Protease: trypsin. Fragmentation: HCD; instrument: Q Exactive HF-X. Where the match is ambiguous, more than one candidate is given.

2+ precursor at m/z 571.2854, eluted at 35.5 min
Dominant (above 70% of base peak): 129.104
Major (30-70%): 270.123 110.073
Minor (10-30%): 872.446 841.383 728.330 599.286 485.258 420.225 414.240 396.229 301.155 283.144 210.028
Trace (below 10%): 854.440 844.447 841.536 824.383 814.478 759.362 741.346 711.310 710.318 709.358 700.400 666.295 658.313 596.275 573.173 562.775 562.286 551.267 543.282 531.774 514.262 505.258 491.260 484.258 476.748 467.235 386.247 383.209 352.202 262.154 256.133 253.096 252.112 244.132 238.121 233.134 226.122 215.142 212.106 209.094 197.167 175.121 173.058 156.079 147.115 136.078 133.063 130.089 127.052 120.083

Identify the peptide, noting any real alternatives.
GDKLEDTIHN - 99%

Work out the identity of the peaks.
imm(H) at 110.073 | y1 at 133.063 | b2 at 173.058 | TI internal at 215.142 | DK internal at 244.132 | y2-H2O at 252.112 | y2-NH3 at 253.096 | y2 at 270.123 | b3-H2O at 283.144 | b3 at 301.155 | TIH internal at 352.202 | y3 at 383.209 | a4 at 386.247 | b4-H2O at 396.229 | b4 at 414.240 | y4-NH3 at 467.235 | y8-NH3++ at 476.748 | y4 at 484.258 | y8++ at 485.258 | b9++ at 505.258 | b5 at 543.282 | p-H2O++ at 562.286 | p-NH3++ at 562.775 | y5 at 599.286 | b6 at 658.313 | y6-H2O at 710.318 | y6-NH3 at 711.310 | y6 at 728.330 | b7-H2O at 741.346 | b7 at 759.362 | y7-NH3 at 824.383 | a8 at 844.447 | b8-H2O at 854.440 | b8 at 872.446